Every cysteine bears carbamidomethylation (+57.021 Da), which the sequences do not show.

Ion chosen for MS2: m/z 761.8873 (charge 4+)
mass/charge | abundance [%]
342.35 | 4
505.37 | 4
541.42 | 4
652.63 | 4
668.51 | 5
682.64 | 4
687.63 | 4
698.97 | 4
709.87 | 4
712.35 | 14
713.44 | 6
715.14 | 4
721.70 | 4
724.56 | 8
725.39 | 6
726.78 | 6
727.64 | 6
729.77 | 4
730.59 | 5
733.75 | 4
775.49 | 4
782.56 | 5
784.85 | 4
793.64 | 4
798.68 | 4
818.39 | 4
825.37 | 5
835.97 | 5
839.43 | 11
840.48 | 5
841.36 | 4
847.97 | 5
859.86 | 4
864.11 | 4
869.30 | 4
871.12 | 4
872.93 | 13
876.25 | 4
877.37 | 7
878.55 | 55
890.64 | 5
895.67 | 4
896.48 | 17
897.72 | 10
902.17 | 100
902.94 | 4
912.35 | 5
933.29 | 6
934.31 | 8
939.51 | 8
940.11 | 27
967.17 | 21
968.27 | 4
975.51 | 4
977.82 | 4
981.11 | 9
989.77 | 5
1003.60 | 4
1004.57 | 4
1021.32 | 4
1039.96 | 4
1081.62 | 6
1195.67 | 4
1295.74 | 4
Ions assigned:
ion	m/z
y8	839.43
y24+++	878.55
y25+++	902.17
b9	912.35
y9 or b27+++	967.17
y8 iso1	840.48
Proposed sequence: NNLAGAEELFARKFNALFAQGNYSEAAK, 0.90
Mods: none
Theoretical neutral mass: 3043.5152 Da
Error: +1.6 ppm
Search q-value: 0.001
Precursor neutral mass: 3043.520 Da

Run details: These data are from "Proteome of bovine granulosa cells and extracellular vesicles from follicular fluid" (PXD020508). Organism: Bos taurus. Conditions of this sample: material: follicular fluid extracellular vesicles; setting: small antral follicles 3-6 mm; extract: SDS-PAGE 10 bands, in-gel trypsin digest. Enzymatic digestion was performed using trypsin. The data come from LTQ Orbitrap Velos. MS2 resolution: low (0.5 m/z tolerance).